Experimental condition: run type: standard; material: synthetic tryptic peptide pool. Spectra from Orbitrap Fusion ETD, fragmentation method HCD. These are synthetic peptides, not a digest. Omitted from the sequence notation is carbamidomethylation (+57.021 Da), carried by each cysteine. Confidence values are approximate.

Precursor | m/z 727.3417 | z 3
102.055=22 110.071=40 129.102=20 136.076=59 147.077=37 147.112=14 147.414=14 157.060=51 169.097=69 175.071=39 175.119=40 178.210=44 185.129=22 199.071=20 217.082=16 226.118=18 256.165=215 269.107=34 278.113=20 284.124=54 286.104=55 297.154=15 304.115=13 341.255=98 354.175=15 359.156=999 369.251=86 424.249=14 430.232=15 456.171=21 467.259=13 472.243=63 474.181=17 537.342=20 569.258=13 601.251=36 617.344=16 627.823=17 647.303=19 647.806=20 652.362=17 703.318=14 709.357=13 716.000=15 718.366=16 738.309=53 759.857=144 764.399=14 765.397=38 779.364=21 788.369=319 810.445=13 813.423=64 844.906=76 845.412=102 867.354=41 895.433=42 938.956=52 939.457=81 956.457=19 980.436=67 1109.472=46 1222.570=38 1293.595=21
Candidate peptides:
1) SSESTLGPQALELEHCHER | 0.99
Mods: only the fixed ones | Calculated monoisotopic mass: 2178.9964 Da | Precursor error: +3.2 ppm | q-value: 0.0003 | Precursor neutral mass: 2179.003 Da | Residues the ladder does not order: P8-Q9, C16-E18
Peak labels:
y13++ 788.369
y12++ 759.857
y14++ 13C 845.412
y14++ 844.906
y7 980.436
b3-H2O 286.104
y5 738.309
b2-H2O 157.060
y8 1109.472
y15++ 895.433
y6 867.354
Imm-H 110.071
y1 175.119
b2 175.071
y9 1222.570
a2 147.077
y4 601.251
Imm-E 102.055
y10 1293.595
y13-H2O++ 779.364
y10++ 13C 647.806
y10++ 647.303
int PQALEL 652.362
b5-H2O 474.181
int PQA 297.154
int GPQA 354.175
b3 304.115